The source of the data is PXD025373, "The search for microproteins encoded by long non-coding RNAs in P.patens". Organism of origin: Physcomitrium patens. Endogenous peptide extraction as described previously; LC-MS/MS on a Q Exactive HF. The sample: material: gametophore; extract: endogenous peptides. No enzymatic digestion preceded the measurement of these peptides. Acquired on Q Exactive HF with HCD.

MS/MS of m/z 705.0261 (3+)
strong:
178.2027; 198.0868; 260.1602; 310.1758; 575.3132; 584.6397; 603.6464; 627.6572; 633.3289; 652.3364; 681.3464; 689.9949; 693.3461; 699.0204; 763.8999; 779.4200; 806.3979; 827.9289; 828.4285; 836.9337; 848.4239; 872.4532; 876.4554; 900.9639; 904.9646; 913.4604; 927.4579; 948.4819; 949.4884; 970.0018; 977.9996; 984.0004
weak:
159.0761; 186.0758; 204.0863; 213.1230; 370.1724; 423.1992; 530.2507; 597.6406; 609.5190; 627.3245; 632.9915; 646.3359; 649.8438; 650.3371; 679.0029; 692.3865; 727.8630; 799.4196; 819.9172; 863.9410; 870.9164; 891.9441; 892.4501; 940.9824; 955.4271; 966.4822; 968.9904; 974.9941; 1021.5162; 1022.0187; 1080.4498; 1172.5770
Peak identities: 260.1602: y2 +LQ | 779.4200: y14^2+ | 836.9337: y15^2+ +D | 872.4532: y16^2+ +A | 900.9639: y17^2+ +G | 949.4884: y18^2+ +P | 633.3289: y18^3+ | 977.9996: y19^2+ +G | 652.3364: y19^3+ | 1021.5162: y20^2+ +S | 681.3464: y20^3+ | 159.0761: b2 +AS | 370.1724: b5 +GPG | 806.3979: b17^2+ | 870.9164: b18^2+ +E | 927.4579: b19^2+ +L | 984.0004: b20^2+ +L | 799.4196: y7-NH3 | 827.9289: y15-H2O^2+ | 828.4285: y15-NH3^2+ | 863.9410: y16-NH3^2+ | 892.4501: y17-NH3^2+ | 940.9824: y18-NH3^2+ | 968.9904: y19-H2O^2+ | 198.0868: b3-H2O | 423.1992: b6-H2O | 974.9941: b20-H2O^2+ | 699.0204: precursor-H2O^3+ | 1022.0187: y20^2+ 13C
Assignment: ASGPGADGAERTARKADELLQ
Assignment confidence: confident, 99%
Other possibilities: none
Mods: none
Formula: C86H145N29O33
Precursor error: +0.2 ppm
Share of listed intensity explained: 61%
Neutral mass: 2112.056 Da